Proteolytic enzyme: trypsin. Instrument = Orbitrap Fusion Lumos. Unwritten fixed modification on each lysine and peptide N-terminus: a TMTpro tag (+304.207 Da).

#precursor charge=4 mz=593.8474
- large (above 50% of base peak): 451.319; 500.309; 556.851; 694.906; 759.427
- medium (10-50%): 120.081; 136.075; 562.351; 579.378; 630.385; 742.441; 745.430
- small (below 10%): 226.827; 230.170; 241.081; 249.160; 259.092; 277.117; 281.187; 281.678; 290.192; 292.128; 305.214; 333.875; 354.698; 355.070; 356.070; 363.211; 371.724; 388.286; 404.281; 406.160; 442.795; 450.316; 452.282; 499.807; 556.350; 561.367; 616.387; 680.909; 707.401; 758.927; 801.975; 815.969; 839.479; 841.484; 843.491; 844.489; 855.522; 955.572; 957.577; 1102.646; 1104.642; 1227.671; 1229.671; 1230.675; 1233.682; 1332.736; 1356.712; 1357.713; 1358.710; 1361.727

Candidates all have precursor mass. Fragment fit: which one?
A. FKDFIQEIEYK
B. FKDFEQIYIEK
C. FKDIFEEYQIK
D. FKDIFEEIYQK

Selected: D, FKDIFEEIYQK.

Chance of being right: 99%
Explained peaks: y1+ = 451.319; y2+ = 579.378; y2++ = 290.192; y3+ = 742.441; y3++ = 371.724; y4+ = 855.522; b1+ = 452.282; b2++ = 442.795; b3++ = 500.309; b4++ = 556.851; b5++ = 630.385; b6++ = 694.906; b7++ = 759.427; b8++ = 815.969; y2-H2O+ = 561.367; y2-NH3+ = 562.351; y2-NH3++ = 281.678; y3-NH3++ = 363.211; int(EE-H2O) = 241.081; int(EE) = 259.092; int(FE) = 277.117; int(YQ) = 292.128; int(FEE) = 406.160; imm. F = 120.081; imm. Y = 136.075; whole tag = 305.214